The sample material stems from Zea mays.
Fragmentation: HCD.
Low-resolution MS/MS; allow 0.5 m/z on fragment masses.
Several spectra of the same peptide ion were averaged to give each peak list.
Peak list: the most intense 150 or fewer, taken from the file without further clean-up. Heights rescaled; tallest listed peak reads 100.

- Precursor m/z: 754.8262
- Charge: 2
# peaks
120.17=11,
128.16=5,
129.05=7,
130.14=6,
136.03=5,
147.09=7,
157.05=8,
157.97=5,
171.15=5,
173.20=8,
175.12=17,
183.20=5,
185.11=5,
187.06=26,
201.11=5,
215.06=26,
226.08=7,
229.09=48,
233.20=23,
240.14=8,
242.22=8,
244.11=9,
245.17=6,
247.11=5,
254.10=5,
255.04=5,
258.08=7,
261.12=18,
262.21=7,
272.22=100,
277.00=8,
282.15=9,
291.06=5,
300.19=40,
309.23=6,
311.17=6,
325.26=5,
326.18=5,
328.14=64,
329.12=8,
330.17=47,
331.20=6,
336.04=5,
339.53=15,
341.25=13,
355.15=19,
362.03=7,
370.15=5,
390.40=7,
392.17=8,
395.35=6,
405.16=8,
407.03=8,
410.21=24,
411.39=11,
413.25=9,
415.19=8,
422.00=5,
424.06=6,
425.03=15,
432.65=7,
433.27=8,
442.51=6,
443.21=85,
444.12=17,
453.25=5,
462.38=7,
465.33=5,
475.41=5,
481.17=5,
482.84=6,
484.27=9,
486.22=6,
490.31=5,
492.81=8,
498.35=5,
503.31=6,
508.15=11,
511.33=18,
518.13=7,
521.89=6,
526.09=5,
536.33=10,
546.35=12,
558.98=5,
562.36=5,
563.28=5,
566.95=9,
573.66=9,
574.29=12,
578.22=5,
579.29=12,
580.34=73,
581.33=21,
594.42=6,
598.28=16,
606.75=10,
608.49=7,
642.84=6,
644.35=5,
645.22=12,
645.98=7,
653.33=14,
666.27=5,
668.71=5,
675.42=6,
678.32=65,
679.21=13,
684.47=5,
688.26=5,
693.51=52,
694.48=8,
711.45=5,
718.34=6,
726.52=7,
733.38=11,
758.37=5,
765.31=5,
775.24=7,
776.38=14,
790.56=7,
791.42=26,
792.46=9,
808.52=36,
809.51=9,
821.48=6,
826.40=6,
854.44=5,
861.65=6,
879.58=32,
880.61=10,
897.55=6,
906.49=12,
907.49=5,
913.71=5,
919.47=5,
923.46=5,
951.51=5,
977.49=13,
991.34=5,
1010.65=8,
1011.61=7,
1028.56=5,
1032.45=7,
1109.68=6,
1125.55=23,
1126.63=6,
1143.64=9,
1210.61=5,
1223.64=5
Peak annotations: y(1) = 175.12; y(2) = 272.22; y(3) = 453.25; y(5) = 678.32; y(6) = 791.42; y(7) = 906.49; y(8) = 977.49; b(2) = 187.06; b(7) = 718.34; y(3)-H3PO4 = 355.15; y(5)-H3PO4 = 580.34; y(6)-H3PO4 = 693.51; y(7)-H3PO4 = 808.52; y(8)-H3PO4 = 879.58; y(10)-H3PO4 = 1125.55; a(3) = 258.08; y(5) M+1 = 679.21; y(6)-H3PO4 M+1 = 694.48; y(6) M+1 = 792.46; y(7)-H3PO4 M+1 = 809.51; y(8)-H3PO4 M+1 = 880.61; y(7) M+1 = 907.49; y(10)-H3PO4 M+1 = 1126.63
Leading candidate: ADVDMADLPQT(+79.97)PR (0.99)
Modifications: phosphorylation on T11
Calculated mass: 1507.6378 Da
Bond coverage: 8 of 12
Order not fixed by the main ion series: A1-D2, V3-M5, P9-Q10